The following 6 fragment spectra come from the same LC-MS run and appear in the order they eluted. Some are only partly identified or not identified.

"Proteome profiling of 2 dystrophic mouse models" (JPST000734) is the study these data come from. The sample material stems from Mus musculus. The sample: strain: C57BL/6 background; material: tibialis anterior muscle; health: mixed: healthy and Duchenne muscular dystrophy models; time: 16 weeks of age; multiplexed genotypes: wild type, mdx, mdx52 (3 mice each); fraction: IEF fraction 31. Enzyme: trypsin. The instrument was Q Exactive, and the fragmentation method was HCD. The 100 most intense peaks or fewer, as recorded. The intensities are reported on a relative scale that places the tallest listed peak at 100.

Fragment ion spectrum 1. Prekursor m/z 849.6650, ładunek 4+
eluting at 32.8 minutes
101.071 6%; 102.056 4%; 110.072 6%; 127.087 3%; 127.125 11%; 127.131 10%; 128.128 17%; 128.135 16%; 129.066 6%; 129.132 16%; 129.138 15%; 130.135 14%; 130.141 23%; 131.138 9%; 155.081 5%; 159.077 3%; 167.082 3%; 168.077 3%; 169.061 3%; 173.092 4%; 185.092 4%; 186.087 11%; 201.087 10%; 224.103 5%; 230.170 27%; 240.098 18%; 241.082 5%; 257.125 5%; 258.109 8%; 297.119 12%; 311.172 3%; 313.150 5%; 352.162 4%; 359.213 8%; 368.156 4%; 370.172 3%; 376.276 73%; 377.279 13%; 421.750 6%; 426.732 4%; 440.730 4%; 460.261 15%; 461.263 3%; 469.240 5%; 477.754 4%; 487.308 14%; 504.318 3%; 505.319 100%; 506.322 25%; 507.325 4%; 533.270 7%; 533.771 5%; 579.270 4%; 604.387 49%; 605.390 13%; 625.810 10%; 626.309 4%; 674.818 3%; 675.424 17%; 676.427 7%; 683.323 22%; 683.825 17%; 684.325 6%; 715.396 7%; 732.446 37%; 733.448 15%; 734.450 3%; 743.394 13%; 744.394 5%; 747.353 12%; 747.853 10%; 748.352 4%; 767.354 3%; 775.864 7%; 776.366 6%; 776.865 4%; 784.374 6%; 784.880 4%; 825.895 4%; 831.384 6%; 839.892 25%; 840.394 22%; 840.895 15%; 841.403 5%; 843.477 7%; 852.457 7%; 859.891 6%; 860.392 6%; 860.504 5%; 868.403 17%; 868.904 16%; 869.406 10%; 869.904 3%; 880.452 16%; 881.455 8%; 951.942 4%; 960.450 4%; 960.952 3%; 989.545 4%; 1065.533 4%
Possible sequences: {"[TMT6plex]-ETPWHGQGQDQGQGPSQESAAEQGAVEK[TMT6plex] with an M+1 precursor": "99%"}
From protein: Synaptophysin-like protein 2 (Sypl2, O89104) | Location: 236-263
Annotation: 101.07 (imm Q), 102.06 (imm E), 110.07 (imm H), 127.09 (internal-GP-CO), 127.13 (reporter), 127.13 (reporter), 128.13 (reporter), 128.14 (reporter), 129.07 (internal-GA), 129.13 (reporter), 129.14 (reporter), 130.14 (reporter), 130.14 (reporter), 131.14 (reporter), 155.08 (internal-GP), 159.08 (internal-SA), 167.08 (internal-PS-H2O), 173.09 (internal-AE-CO), 185.09 (internal-PS), 186.09 (internal-GQ), 201.09 (internal-AE), 230.17 (intact tag), 240.10 (internal-QE-H2O), 257.13 (internal-QGA), 258.11 (internal-QE), 313.15 (internal-PSQ), 359.21 (b1), 370.17 (internal-QGPS), 376.28 (y1), 377.28 (y1 isotope), 421.75 (y6-H2O^2+), 440.73 (b5^2+), 460.26 (b2), 461.26 (b2 isotope), 469.24 (b6^2+), 487.31 (y2-H2O), 505.32 (y2), 506.32 (y2 isotope), 507.33 (y2 2nd isotope), 533.27 (b7^2+), 533.77 (b7^2+ isotope), 604.39 (y3), 605.39 (y3 isotope), 625.81 (b9^2+), 626.31 (b9^2+ isotope), 675.42 (y4), 676.43 (y4 isotope), 683.32 (b10^2+), 683.83 (b10^2+ isotope), 684.33 (b10^2+ 2nd isotope), 715.40 (a4), 732.45 (y5), 733.45 (y5 isotope), 734.45 (y5 2nd isotope), 743.39 (b4), 744.39 (b4 isotope), 747.35 (b11^2+), 747.85 (b11^2+ isotope), 748.35 (b11^2+ 2nd isotope), 767.35 (b12-NH3^2+), 775.86 (b12^2+), 776.37 (b12^2+ isotope), 776.87 (b12^2+ 2nd isotope), 831.38 (b13-NH3^2+), 839.89 (b13^2+), 840.39 (b13^2+ isotope), 840.90 (b13^2+ 2nd isotope), 841.40 (b13^2+ 3rd isotope), 843.48 (y6-NH3), 852.46 (a5), 859.89 (b14-NH3^2+), 860.39 (b14-NH3^2+ isotope), 860.50 (y6), 868.40 (b14^2+), 868.90 (b14^2+ isotope), 869.41 (b14^2+ 2nd isotope), 869.90 (b14^2+ 3rd isotope), 880.45 (b5), 881.46 (b5 isotope), 960.45 (b16^2+), 960.95 (b16^2+ isotope), 989.55 (y7), 1065.53 (b7)

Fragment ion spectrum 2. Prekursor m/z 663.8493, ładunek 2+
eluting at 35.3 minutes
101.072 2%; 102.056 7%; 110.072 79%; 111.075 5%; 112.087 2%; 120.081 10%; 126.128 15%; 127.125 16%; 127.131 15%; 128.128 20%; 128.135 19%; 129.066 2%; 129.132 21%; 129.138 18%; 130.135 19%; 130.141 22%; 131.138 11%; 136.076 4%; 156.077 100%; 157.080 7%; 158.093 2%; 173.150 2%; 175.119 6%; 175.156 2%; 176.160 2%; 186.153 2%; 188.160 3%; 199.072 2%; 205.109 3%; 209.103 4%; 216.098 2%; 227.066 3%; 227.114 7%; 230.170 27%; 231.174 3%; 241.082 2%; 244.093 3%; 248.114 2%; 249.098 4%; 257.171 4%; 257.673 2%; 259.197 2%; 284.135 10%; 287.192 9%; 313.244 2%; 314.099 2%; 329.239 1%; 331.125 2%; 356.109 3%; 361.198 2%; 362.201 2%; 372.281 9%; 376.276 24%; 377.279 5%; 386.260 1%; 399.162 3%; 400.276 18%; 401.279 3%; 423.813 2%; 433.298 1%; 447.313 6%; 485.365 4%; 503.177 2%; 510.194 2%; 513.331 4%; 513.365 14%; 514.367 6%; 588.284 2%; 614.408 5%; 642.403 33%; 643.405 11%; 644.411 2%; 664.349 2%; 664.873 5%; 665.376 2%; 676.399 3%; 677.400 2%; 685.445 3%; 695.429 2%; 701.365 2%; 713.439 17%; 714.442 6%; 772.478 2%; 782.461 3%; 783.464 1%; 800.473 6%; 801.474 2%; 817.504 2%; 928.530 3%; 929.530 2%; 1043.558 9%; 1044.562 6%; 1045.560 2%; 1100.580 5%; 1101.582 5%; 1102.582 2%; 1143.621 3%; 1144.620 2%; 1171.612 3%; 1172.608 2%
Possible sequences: {"[TMT6plex]-GLLEASQDGAH": "99%"}
From protein: Protein-cysteine N-palmitoyltransferase HHAT-like protein (Hhatl, Q9D1G3) | Location: 29-39 | Termini: one end was not made by the enzyme
Annotation: 101.07 (imm Q), 102.06 (imm E), 110.07 (imm H), 111.08 (imm H isotope), 126.13 (reporter), 127.13 (reporter), 127.13 (reporter), 128.13 (reporter), 128.14 (reporter), 129.07 (internal-GA), 129.13 (reporter), 129.14 (reporter), 130.14 (reporter), 130.14 (reporter), 131.14 (reporter), 156.08 (y1), 157.08 (y1 isotope), 209.10 (y2-H2O), 216.10 (internal-SQ), 227.11 (y2), 230.17 (intact tag), 231.17 (intact tag isotope), 244.09 (internal-QD), 259.20 (a1), 284.14 (y3), 287.19 (b1), 331.13 (internal-SQD), 372.28 (a2), 399.16 (y4), 400.28 (b2), 401.28 (b2 isotope), 485.37 (a3), 510.19 (y5-NH3), 513.37 (b3), 514.37 (b3 isotope), 614.41 (a4), 642.40 (b4), 643.41 (b4 isotope), 644.41 (b4 2nd isotope), 685.45 (a5), 695.43 (b5-H2O), 713.44 (b5), 714.44 (b5 isotope), 772.48 (a6), 782.46 (b6-H2O), 783.46 (b6-H2O isotope), 800.47 (b6), 801.47 (b6 isotope), 928.53 (b7), 929.53 (b7 isotope), 1043.56 (b8), 1044.56 (b8 isotope), 1045.56 (b8 2nd isotope), 1100.58 (b9), 1101.58 (b9 isotope), 1102.58 (b9 2nd isotope), 1143.62 (a10), 1144.62 (a10 isotope), 1171.61 (b10), 1172.61 (b10 isotope)

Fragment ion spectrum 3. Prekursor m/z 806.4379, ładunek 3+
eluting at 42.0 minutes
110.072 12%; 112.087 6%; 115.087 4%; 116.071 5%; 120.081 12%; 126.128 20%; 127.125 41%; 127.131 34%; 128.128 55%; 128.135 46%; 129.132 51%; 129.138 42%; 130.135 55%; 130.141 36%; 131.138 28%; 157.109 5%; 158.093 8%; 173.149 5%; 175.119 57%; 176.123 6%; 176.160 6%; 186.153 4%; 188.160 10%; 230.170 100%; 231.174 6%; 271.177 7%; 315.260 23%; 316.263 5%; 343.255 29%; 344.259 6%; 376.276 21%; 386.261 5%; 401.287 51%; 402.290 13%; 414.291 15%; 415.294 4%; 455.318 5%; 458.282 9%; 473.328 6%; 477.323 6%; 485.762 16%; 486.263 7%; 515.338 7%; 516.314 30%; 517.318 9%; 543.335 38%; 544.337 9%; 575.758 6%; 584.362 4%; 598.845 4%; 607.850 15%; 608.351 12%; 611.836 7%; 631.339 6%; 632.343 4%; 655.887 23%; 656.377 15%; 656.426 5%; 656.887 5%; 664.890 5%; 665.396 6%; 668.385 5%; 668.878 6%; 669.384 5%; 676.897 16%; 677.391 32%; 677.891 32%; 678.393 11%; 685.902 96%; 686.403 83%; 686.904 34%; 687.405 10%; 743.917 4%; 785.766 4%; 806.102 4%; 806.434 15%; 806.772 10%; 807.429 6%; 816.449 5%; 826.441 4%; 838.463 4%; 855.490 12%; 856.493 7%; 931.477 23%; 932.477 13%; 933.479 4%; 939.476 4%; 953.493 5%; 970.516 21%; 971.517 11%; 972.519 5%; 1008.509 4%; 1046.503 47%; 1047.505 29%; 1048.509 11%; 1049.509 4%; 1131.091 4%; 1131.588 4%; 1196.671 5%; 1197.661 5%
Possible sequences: {"[TMT6plex]-IAELC[Carbamidomethyl]DDPK[TMT6plex]ERDDILR with an M+1 precursor": "99%"}
From protein: Vinculin (Vcl, Q64727) | Location: 418-433
Annotation: 112.09 (imm R-NH3), 126.13 (reporter), 127.13 (reporter), 127.13 (reporter), 128.13 (reporter), 128.14 (reporter), 129.13 (reporter), 129.14 (reporter), 130.14 (reporter), 130.14 (reporter), 131.14 (reporter), 157.11 (y1-H2O), 158.09 (y1-NH3), 175.12 (y1), 176.12 (y1 isotope), 230.17 (intact tag), 231.17 (intact tag isotope), 271.18 (y2-NH3), 315.26 (a1), 316.26 (a1 isotope), 343.26 (b1), 344.26 (b1 isotope), 401.29 (y3), 402.29 (y3 isotope), 414.29 (b2), 415.29 (b2 isotope), 455.32 (internal-PK[TMT6plex]), 515.34 (a3), 516.31 (y4), 517.32 (y4 isotope), 543.34 (b3), 544.34 (b3 isotope), 584.36 (internal-PK[TMT6plex]E), 631.34 (y5), 632.34 (y5 isotope), 676.90 (y9-H2O^2+), 677.39 (y9-NH3^2+), 677.89 (y9-NH3^2+ isotope), 678.39 (y9-NH3^2+ 2nd isotope), 685.90 (y9^2+), 686.40 (y9^2+ isotope), 686.90 (y9^2+ 2nd isotope), 687.41 (y9^2+ 3rd isotope), 806.10 (precursor^3+), 806.43 (precursor^3+ isotope), 806.77 (precursor^3+ 2nd isotope), 816.45 (b5), 855.49 (internal-PK[TMT6plex]ERD), 856.49 (internal-PK[TMT6plex]ERD isotope), 931.48 (b6), 932.48 (b6 isotope), 933.48 (b6 2nd isotope), 970.52 (internal-PK[TMT6plex]ERDD), 971.52 (internal-PK[TMT6plex]ERDD isotope), 972.52 (internal-PK[TMT6plex]ERDD 2nd isotope), 1008.51 (b13^2+), 1046.50 (b7), 1047.51 (b7 isotope), 1048.51 (b7 2nd isotope), 1049.51 (b7 3rd isotope)

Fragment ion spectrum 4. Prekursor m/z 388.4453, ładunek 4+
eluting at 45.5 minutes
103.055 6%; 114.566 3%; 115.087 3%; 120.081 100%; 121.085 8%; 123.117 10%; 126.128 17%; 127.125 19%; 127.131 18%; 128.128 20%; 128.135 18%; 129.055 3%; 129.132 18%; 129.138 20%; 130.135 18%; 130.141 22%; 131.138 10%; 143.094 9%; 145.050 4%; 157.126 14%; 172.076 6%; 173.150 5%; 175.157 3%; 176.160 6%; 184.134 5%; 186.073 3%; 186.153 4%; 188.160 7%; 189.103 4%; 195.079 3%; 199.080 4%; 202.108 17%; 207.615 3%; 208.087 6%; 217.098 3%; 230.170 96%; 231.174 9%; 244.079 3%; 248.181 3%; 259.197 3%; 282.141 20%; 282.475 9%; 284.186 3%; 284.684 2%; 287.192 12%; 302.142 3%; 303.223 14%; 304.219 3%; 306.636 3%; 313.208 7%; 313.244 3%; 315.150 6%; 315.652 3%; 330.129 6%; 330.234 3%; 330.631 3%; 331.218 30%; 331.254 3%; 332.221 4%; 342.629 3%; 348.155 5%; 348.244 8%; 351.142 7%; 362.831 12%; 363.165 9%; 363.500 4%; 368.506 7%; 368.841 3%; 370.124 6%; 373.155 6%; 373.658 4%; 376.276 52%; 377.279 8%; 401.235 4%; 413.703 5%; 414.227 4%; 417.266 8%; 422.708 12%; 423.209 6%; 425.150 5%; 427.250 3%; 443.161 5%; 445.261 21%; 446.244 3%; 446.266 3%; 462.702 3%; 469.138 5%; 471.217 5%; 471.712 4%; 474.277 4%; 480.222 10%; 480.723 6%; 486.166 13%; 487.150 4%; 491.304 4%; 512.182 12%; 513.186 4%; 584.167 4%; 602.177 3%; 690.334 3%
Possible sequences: {"[TMT6plex]-TNFDAFPDK[TMT6plex] with a calcium ion in place of two protons (+37.947 Da) (unlocalised)": "90%"}
Annotation: 120.08 (imm F), 121.09 (imm F isotope), 126.13 (reporter), 127.13 (reporter), 127.13 (reporter), 128.13 (reporter), 128.14 (reporter), 129.13 (reporter), 129.14 (reporter), 130.14 (reporter), 130.14 (reporter), 131.14 (reporter), 230.17 (intact tag), 231.17 (intact tag isotope), 303.22 (a1), 331.22 (b1), 332.22 (b1 isotope), 376.28 (y1), 377.28 (y1 isotope), 413.70 (y5-H2O^2+), 417.27 (a2), 422.71 (y5^2+), 423.21 (y5^2+ isotope), 427.25 (b2-H2O), 445.26 (b2), 446.27 (b2 isotope), 469.14 (internal-AFPD[Cation:Ca]), 471.22 (y6-H2O^2+), 471.71 (y6-NH3^2+), 480.22 (y6^2+), 480.72 (y6^2+ isotope), 690.33 (b4-NH3)

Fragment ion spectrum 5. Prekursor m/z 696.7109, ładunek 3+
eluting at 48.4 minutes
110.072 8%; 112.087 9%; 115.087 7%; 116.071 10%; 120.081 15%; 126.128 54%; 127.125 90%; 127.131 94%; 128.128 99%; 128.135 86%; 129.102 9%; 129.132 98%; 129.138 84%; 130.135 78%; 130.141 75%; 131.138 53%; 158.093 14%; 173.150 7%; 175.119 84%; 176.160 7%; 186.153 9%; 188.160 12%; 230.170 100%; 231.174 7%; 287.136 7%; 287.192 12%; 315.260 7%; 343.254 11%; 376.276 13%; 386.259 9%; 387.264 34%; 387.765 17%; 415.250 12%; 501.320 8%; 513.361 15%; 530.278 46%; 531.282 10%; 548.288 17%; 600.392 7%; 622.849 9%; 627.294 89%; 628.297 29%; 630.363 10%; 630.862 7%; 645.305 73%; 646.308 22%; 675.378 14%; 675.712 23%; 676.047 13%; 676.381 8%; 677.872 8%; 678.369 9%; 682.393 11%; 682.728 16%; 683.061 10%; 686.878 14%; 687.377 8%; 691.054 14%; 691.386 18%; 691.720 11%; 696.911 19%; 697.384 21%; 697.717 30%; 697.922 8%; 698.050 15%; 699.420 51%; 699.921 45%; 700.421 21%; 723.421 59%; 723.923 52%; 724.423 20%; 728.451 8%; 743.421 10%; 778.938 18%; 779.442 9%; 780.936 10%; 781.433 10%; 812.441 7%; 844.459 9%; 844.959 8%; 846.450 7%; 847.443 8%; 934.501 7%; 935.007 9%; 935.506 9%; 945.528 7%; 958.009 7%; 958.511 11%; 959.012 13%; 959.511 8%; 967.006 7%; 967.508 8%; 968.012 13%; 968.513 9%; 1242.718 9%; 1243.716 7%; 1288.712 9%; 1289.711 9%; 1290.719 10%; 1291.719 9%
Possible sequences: unknown

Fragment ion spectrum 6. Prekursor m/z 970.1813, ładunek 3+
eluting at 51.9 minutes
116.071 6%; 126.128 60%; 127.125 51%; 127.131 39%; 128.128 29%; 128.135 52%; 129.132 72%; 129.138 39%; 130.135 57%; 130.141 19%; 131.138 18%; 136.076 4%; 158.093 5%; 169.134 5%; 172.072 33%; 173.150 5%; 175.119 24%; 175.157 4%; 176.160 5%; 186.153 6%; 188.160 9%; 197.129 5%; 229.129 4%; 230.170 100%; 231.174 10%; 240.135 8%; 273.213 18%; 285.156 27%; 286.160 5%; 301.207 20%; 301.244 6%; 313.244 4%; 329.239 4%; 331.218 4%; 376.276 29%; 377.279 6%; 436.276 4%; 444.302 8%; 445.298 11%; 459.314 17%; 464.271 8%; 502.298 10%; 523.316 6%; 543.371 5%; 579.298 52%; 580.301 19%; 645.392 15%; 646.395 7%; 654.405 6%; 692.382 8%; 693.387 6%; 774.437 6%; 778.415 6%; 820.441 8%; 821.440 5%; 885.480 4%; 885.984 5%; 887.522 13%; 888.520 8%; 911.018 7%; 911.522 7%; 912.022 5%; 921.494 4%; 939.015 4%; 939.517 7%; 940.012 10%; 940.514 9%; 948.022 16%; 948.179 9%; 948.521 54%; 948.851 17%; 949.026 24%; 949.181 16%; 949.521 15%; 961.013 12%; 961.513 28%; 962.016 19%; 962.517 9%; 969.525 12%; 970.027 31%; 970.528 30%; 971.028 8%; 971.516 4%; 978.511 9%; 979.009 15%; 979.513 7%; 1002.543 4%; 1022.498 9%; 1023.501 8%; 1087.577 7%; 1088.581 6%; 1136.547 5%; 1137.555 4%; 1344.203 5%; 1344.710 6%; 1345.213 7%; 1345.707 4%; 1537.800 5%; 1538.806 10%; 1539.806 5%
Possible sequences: {"[TMT6plex]-AYDLQSDNLYK[TMT6plex]ADLEWM[Oxidation]K[TMT6plex] with an M+2 precursor": "98%"}
From protein: Nebulin (Neb, A0A571BF58) | Location: 3613-3630
Annotation: 126.13 (reporter), 127.13 (reporter), 127.13 (reporter), 128.13 (reporter), 128.14 (reporter), 129.13 (reporter), 129.14 (reporter), 130.14 (reporter), 130.14 (reporter), 131.14 (reporter), 136.08 (imm Y), 230.17 (intact tag), 231.17 (intact tag isotope), 273.21 (a1), 301.21 (b1), 376.28 (y1), 377.28 (y1 isotope), 436.28 (a2), 459.31 (y2-CH4SO), 464.27 (b2), 523.32 (y2), 579.30 (b3), 580.30 (b3 isotope), 645.39 (y3-CH4SO), 646.40 (y3-CH4SO isotope), 692.38 (b4), 693.39 (b4 isotope), 774.44 (y4-CH4SO), 820.44 (b5), 821.44 (b5 isotope), 885.48 (b11^2+), 885.98 (b11^2+ isotope), 887.52 (y5-CH4SO), 888.52 (y5-CH4SO isotope), 948.18 (precursor-CH4SO^3+), 948.52 (precursor-CH4SO^3+ isotope), 948.85 (precursor-CH4SO^3+ 2nd isotope), 949.18 (precursor-CH4SO^3+ 3rd isotope), 978.51 (b13^2+), 979.01 (b13^2+ isotope), 979.51 (b13^2+ 2nd isotope), 1002.54 (y6-CH4SO), 1022.50 (b7), 1023.50 (b7 isotope), 1136.55 (b8), 1137.56 (b8 isotope)